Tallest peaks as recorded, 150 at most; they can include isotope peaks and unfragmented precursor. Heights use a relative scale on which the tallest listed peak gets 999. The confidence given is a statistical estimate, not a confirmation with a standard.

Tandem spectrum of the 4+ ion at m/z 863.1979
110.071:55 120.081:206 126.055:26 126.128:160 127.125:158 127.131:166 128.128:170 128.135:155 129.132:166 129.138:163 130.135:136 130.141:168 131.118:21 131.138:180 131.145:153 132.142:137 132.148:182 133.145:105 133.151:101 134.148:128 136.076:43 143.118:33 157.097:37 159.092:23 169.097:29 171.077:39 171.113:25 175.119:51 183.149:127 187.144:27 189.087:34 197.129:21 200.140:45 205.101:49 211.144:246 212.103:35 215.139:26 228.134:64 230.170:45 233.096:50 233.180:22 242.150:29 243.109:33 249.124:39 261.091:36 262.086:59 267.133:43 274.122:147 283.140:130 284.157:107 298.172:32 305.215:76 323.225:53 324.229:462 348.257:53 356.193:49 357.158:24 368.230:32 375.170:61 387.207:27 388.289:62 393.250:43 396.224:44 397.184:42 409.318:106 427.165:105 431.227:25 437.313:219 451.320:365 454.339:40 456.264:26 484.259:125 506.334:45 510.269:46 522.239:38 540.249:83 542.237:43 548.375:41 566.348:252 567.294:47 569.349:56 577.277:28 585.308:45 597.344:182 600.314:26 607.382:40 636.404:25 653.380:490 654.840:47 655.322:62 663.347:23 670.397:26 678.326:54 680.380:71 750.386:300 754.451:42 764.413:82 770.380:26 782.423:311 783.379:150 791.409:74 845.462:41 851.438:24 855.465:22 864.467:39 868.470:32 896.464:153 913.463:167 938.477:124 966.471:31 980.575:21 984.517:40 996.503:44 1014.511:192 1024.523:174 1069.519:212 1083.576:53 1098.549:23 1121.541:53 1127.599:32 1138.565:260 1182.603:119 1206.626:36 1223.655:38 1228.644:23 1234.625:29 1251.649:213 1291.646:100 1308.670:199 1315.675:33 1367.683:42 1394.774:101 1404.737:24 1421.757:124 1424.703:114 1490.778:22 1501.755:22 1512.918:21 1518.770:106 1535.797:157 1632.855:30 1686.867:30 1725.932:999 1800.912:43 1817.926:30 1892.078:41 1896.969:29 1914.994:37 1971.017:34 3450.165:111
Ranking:
* FQEHLQLQNLGINPANIGFSTLTMESDK[+304.2071], secure
Calculated mass: 3448.7621 Da; Mass error: +0.1 ppm; Explained intensity: 52%; Bonds covered: 21 of 27; Source protein: Clathrin heavy chain 1 (Cltc, P11442); Protein positions: 9-36; Observed mass: 3448.762 Da
Labelled peaks: 451.32: y1; 566.35: y2; 653.38: y3; 782.42: y4; 913.46: y5; 1014.51: y6; 1127.60: y7; 1228.64: y8; 1315.68: y9; 1914.99: y15; 542.24: b4; 655.32: b5; 783.38: b6; 896.46: b7; 1024.52: b8; 1138.57: b9; 1251.65: b10; 1308.67: b11; 654.84: b11^2; 1421.76: b12; 1535.80: b13; 1632.86: b14; 1817.93: b16; 764.41: y4-H2O; 996.50: y6-H2O; 1501.76: y11-H2O; 1896.97: y15-H2O; 1121.54: b9-NH3; 1234.63: b10-NH3; 1291.65: b11-NH3; 1404.74: b12-NH3; 1518.77: b13-NH3; 1686.87: b15-NH3; 1800.91: b16-NH3; 1971.02: b18-NH3; 868.47: a7; 1223.66: a10; 283.14: NPA internal; 356.19: LQN internal; 396.22: INPA internal; 397.18: NPAN internal; 600.31: PANIGF internal; 110.07: Imm-H; 120.08: Imm-F; 305.22: tag ion; 126.13: reporter; 127.13: reporter; 127.13: reporter; 128.13: reporter; 128.14: reporter; 129.13: reporter; 129.14: reporter; 130.14: reporter; 130.14: reporter; 131.14: reporter; 131.15: reporter; 132.14: reporter; 132.15: reporter; 133.15: reporter; 133.15: reporter; 134.15: reporter

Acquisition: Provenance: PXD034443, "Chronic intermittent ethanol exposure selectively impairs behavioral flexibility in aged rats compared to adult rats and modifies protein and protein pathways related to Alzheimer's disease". This one is from Rattus norvegicus. Sample details: material: hippocampus; time: young adult (8 weeks old at start); tmt mix: ethanol gavage and water gavage rats; fraction: 5. The protease here was trypsin. These spectra were measured on Q Exactive HF.